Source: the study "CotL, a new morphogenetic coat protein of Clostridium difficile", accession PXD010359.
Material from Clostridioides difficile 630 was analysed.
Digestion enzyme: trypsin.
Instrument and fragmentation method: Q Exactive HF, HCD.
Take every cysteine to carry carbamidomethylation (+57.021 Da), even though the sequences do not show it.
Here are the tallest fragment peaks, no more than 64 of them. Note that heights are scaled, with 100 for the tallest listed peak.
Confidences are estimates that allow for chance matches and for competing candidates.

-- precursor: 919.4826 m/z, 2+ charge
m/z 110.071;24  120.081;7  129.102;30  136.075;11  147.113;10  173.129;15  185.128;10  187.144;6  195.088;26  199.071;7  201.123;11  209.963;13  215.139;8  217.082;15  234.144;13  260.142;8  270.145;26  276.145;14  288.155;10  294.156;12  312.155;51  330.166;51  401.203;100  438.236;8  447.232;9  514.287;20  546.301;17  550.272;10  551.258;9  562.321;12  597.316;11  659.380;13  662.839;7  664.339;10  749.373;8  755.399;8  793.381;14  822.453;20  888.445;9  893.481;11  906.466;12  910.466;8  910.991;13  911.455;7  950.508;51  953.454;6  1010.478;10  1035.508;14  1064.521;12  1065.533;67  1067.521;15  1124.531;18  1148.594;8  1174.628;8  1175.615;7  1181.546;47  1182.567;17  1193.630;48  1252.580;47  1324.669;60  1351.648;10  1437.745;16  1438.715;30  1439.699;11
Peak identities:
  447.232 y4
  546.301 y5 +V
  659.380 y6 +I
  822.453 y7 +Y
  893.481 y8 +A
  950.508 y9 +G
  1065.533 y10 +D
  1193.630 y11 +K
  597.316 y11++
  1324.669 y12 +M
  662.839 y12++
  1437.745 y13 +I
  217.082 b2 +DT
  330.166 b3 +L
  401.203 b4 +A
  514.287 b5 +I
  888.445 b8 +MKD
  438.236 y8-H2O++
  1175.615 y11-H2O
  199.071 b2-H2O
  312.155 b3-H2O
  910.466 precursor-H2O++
  185.128 int(LA)
  187.144 int(TL-CO)
  215.139 int(TL)
  260.142 int(MK)
  136.075 imm(Y)
Candidates, best first:
#1 DTLAIMKDGAYIVNTGR, probability 90%
PTMs: none
Chemical formula: C79H132N22O26S
Monoisotopic mass: 1836.9404 Da
Mass error: +5.6 ppm
Precursor neutral mass: 1836.951 Da
Residues whose order the peaks leave open: D1-T2, N14-R17